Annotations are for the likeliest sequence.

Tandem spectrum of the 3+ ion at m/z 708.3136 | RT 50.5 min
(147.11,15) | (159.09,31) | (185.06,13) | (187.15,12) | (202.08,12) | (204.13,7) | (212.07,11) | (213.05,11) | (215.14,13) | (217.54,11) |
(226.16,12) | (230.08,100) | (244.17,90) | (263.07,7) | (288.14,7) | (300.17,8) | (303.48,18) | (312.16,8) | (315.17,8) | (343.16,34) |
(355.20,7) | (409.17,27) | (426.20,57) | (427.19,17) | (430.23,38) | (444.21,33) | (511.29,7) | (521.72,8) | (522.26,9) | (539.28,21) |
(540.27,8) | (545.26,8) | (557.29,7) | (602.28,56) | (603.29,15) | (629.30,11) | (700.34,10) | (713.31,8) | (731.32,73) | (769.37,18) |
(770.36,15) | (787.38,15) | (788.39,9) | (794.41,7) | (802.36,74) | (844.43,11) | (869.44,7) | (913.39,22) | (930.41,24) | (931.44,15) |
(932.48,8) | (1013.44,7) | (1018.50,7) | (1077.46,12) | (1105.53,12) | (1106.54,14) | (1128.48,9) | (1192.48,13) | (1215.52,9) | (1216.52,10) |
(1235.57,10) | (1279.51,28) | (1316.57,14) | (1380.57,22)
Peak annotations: 147.11 = y1 | 159.09 = imm. W | 187.15 = LT-CO internal | 202.08 = a2 | 212.07 = b2-H2O | 213.05 = b2-NH3 | 215.14 = LT internal | 226.16 = y2-H2O | 230.08 = b2 | 244.17 = y2 | 263.07 = DM[Oxidation] internal | 288.14 = WT internal | 300.17 = LW internal | 315.17 = a3 | 343.16 = b3 | 355.20 = y3-H2O | 426.20 = b4-H2O | 427.19 = b4-NH3 | 430.23 = y4 | 444.21 = b4 | 539.28 = b5-H2O | 540.27 = b5-NH3 | 545.26 = y5 | 557.29 = b5 | 602.28 = y6 | 713.31 = y7-H2O | 731.32 = y7 | 802.36 = y8 | 844.43 = b7 | 913.39 = y9-NH3 | 930.41 = y9 | 1077.46 = y10 | 1128.48 = y11-CH4SO | 1192.48 = y11 | 1215.52 = y12-CH4SO | 1216.52 = y12-CH4SO isotope | 1279.51 = y12 | 1316.57 = y13-CH4SO | 1380.57 = y13
Candidate: DNLTLWTSDM[Oxidation]QAEGDGEPK
Confidence: 99%
Molecular formula: C88H135N23O36S; Monoisotopic mass: 2121.9161 Da; Explained intensity: 77%; Source protein: 14-3-3 protein epsilon (14-3-3epsilon-RD, D3DMY5); Taxon: Drosophila melanogaster; Stretches of unproven order: D1-N2, G16-E17
Further peaks fit a co-eluting peptide: HTFSGVASVESSSGEAFHVGK, 3+, precursor 707.34. Ions: 204.13 = y2 | 629.30 = b6 | 700.34 = b7 | 787.38 = b8 | 1018.50 = y10 | 1105.53 = y11

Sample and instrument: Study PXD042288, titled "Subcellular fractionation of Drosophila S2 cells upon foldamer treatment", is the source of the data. The specimen is from Drosophila melanogaster. Sample conditions: material: cultured cells; medium: Schneider's Drosophila medium; time: 48 h. The peptides result from digestion with trypsin. The peptide ions were fragmented by HCD; the mass spectrometer was Q Exactive HF.